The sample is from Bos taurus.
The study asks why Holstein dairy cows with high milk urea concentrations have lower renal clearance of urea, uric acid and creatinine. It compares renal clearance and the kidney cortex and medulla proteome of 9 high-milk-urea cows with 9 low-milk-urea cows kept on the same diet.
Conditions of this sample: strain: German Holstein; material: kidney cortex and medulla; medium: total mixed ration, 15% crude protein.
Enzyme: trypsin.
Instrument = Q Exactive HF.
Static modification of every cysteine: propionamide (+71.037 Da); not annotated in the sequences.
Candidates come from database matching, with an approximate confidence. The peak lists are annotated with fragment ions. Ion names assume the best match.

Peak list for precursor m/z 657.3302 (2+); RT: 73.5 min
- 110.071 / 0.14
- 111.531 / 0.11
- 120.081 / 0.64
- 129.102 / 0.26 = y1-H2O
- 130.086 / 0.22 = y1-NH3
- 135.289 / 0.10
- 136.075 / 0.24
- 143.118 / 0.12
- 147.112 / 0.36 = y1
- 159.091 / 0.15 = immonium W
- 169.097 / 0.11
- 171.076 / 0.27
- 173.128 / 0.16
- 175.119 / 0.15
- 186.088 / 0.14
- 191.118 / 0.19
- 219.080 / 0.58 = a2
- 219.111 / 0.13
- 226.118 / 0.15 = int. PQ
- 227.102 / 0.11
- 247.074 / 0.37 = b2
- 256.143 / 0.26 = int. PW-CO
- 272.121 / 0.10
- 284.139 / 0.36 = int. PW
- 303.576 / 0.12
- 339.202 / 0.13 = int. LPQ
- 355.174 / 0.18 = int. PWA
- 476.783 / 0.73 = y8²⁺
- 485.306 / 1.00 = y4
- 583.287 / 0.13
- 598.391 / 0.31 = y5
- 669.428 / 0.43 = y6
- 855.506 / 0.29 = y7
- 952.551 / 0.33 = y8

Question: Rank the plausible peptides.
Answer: DMDPWALPQLK [secure, 99%]

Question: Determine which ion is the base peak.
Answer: m/z 485.306 is labelled y4, which refers to the last 4 residues (PQLK), charge 1+.

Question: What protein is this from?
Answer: Solute carrier family 34 member 3 (SLC34A3, G3MXY5), residues 41 to 51.

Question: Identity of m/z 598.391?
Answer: The annotation at m/z 598.391 is y5, which stands for the last 5 residues (LPQLK), charge 1+.